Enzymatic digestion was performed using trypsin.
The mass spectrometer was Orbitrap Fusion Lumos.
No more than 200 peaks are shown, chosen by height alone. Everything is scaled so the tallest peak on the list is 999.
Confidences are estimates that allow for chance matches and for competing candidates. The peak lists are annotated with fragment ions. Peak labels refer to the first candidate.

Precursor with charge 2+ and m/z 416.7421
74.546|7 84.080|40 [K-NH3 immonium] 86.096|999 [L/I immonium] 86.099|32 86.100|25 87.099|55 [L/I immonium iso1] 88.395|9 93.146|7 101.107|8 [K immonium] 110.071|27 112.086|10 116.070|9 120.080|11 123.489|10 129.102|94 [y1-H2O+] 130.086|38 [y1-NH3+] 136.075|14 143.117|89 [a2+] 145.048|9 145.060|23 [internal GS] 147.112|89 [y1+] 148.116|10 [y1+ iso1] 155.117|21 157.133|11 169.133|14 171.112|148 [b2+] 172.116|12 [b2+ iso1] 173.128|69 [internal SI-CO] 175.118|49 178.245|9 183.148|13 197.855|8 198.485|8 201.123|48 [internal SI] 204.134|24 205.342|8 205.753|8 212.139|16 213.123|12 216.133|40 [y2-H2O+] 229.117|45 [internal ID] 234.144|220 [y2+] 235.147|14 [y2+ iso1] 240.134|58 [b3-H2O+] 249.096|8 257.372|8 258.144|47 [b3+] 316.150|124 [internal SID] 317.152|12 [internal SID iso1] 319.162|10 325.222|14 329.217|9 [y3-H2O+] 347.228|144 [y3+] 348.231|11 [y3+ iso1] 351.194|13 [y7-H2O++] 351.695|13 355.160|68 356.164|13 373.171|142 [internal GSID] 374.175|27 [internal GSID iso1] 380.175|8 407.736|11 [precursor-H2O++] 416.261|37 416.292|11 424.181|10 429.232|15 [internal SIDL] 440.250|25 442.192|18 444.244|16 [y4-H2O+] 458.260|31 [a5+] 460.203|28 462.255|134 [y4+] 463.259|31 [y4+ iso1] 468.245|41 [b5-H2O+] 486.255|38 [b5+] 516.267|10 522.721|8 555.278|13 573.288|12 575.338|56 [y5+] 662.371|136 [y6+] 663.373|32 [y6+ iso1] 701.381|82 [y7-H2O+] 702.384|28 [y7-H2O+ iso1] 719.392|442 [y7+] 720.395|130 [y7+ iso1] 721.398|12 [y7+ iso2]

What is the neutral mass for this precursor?
The value is 831.470 Da, the product of (m/z − 1.00728) and 2.

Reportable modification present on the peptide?
None.

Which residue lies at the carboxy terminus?
It is lysine (K).

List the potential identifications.
LGSIDLSK (firm)